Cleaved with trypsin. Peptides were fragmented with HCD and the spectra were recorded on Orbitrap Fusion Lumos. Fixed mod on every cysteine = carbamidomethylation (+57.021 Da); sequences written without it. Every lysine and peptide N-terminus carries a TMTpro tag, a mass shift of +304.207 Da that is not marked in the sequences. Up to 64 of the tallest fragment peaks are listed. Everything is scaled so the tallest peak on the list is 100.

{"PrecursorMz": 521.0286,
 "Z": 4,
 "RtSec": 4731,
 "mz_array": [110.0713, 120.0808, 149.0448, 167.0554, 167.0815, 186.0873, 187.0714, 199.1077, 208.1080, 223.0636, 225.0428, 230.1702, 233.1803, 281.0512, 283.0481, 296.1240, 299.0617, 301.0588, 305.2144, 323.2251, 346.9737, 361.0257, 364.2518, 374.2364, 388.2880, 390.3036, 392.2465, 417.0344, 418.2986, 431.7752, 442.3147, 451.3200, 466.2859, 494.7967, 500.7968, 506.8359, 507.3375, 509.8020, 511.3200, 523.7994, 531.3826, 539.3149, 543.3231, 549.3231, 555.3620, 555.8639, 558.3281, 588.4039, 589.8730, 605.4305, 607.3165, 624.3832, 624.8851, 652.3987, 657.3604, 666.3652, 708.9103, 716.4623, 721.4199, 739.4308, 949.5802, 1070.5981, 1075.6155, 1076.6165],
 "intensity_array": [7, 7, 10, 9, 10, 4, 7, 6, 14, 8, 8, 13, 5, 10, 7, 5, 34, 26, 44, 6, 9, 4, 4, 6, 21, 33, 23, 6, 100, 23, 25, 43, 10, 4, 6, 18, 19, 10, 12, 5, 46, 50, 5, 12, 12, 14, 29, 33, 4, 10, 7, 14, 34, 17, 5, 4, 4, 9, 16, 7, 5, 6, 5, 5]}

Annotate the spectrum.
451.3200 → y1
431.7752 → y5++
607.3165 → y8++
392.2465 → b1
539.3149 → b2
652.3987 → b3
739.4308 → b4
466.2859 → y6-H3PO4++
509.8020 → y7-H3PO4++
558.3281 → y8-H3PO4++
666.3652 → y10-H3PO4++
721.4199 → b4-H2O
364.2518 → a1
511.3200 → a2
120.0808 → immonium F
305.2144 → intact tag

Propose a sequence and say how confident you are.
SFLSEPSS[+79.9663]PGRTK
Confidence: 90%
Could also be: SFLSEPS[+79.9663]SPGRTK - 5%
Localization is not certain.

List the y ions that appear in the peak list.
y1, y5 and y8.